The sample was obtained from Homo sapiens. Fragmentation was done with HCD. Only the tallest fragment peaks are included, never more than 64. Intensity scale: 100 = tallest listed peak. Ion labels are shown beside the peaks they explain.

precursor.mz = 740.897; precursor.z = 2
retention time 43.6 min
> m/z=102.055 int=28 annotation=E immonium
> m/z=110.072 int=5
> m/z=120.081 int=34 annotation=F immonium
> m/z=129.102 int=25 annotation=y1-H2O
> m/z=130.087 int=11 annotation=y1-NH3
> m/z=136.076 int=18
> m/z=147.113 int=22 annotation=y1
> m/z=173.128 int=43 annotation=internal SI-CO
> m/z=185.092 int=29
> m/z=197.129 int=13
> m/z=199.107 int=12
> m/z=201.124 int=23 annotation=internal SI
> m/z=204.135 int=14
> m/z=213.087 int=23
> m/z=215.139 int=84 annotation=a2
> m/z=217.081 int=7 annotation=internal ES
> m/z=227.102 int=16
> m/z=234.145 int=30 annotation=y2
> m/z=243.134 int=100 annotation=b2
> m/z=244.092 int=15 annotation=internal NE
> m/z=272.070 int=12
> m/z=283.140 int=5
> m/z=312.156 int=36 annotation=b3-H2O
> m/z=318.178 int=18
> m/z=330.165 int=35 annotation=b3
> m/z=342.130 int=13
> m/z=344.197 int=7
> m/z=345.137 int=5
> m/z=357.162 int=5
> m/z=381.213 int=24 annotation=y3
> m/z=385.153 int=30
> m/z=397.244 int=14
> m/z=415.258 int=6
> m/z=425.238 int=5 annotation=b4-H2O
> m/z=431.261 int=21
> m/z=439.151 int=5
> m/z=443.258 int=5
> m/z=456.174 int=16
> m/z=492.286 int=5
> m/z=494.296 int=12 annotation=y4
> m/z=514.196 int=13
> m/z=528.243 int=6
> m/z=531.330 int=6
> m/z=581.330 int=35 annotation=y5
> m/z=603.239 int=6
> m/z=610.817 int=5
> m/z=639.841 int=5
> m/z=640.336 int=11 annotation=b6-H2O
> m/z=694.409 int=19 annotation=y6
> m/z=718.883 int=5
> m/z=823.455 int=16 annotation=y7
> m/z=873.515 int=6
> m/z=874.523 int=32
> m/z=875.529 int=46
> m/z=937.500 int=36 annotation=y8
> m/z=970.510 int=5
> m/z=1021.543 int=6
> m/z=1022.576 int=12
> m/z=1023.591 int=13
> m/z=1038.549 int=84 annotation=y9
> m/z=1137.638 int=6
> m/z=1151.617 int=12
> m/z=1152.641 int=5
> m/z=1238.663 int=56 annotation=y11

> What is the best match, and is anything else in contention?
LESITNELSLFSK 99%

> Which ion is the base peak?
It is b2 at m/z 243.134: the first 2 residues (LE), charge 1+.

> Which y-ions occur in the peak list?
y1, y2, y3, y4, y5, y6, y7, y8, y9 and y11.